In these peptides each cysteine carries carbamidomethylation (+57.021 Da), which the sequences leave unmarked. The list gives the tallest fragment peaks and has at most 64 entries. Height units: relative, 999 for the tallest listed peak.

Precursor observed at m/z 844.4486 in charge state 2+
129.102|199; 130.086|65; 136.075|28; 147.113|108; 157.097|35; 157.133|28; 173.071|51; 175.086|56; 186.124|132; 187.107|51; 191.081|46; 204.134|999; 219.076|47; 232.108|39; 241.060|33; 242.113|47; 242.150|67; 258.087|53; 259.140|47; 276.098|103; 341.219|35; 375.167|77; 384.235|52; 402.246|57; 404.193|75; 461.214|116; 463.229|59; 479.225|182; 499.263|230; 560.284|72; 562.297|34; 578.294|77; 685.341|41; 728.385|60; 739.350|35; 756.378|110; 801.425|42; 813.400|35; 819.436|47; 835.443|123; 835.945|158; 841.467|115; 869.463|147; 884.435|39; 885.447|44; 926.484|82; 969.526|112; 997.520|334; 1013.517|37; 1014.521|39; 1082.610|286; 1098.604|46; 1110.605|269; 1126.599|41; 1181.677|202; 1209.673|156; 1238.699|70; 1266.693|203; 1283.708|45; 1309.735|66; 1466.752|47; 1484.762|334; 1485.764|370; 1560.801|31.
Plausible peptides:
1. INRDWAIGAIVGW(diox)GK	very likely
PTMs: dioxidation on W13
Chemical formula: C77H118N22O21
Monoisotopic mass: 1686.8842 Da
Intensity explained: 84%
Bond coverage: 12 of 14
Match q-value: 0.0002
Precursor neutral mass: 1686.883 Da
Order not fixed by the main ion series: I1-R3
Assignments: y1 147.113 | y2 204.134 | y4 479.225 | y5 578.294 | y8 819.436 | b3 384.235 | b4 499.263 | b5 685.341 | b6 756.378 | b7 869.463 | b8 926.484 | b9 997.520 | b10 1110.605 | b11 1209.673 | b12 1266.693 | b13 1484.762 | y1-H2O 129.102 | y1-NH3 130.086 | y2-H2O 186.124 | y2-NH3 187.107 | y3-H2O 404.193 | y4-H2O 461.214 | b6-NH3 739.350 | b13-H2O 1466.752 | a6 728.385 | a7 841.467 | a9 969.526 | a10 1082.610 | a11 1181.677 | a12 1238.699 | parent-H2O 2+ 835.443 | int VG 157.097 | int AIG 242.150 | int GW(diox) 276.098 | int GAIV 341.219 | int VGW(diox) 375.167 | parent-H2O 2+ iso1 835.945 | b13 iso1 1485.764

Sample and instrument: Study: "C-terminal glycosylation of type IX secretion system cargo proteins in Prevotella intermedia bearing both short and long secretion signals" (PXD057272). The biological source of the sample is Prevotella intermedia ATCC 25611 = DSM 20706. Anaerobic culture 24 h; membrane, vesicle and culture fluid fractions; partial TFMS deglycosylation; SDS-PAGE into 12 gel segments, in-gel trypsin digestion; nanoLC-MS/MS on Orbitrap Fusion Lumos with FAIMS (-25/-45 V), HCD and targeted CID. Experimental condition: strain: ATCC 25611; medium: brain-heart infusion and tryptic soy broth with hemin, vitamin K and cysteine; time: 24 h growth. Protease for the digest: trypsin. Run on Orbitrap Fusion Lumos.